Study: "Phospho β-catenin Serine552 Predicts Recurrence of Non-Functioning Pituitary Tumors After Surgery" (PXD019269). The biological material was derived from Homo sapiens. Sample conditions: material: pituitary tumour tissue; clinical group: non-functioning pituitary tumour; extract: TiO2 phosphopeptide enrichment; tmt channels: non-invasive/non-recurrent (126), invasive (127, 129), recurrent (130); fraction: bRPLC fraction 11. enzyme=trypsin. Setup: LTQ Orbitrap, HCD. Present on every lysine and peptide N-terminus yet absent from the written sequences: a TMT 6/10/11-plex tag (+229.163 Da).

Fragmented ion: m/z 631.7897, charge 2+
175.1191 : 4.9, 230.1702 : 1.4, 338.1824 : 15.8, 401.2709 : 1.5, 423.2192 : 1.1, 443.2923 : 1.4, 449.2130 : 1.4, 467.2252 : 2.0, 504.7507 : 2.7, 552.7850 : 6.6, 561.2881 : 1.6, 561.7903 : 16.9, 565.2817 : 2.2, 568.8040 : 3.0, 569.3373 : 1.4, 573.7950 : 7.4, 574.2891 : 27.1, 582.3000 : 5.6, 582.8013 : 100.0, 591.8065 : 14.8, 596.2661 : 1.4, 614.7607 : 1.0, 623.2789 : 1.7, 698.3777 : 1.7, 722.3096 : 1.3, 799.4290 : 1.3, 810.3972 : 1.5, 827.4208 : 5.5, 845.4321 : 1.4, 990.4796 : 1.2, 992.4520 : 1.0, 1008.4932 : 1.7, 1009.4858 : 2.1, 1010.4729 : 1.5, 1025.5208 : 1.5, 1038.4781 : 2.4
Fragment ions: y1 +R 175.1191, y2 +Y 338.1824, y3 +E 467.2252, y4 +E 596.2661, b2 +GR 443.2923, y3-H2O 449.2130, y6-H3PO4 722.3096, b4-H3PO4 569.3373, b5-H3PO4 698.3777, b6-H3PO4 827.4208, b7-H3PO4 990.4796, precursor-H3PO4++ 582.8013, precursor-NH3++ 623.2789, cleaved tag 230.1702
Best candidate: GRGS[Phospho]EEYR
Est. probability: 0.99
PTMs: phosphorylation on S4; Formula: C46[13C]4H81N15[15N]O20P; Precursor error: -0.5 ppm; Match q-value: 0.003; Source protein: Secretogranin-1 (CHGB, P05060); Measured neutral mass: 1261.565 Da; Residues whose order the peaks leave open: G1-R2, G3-S4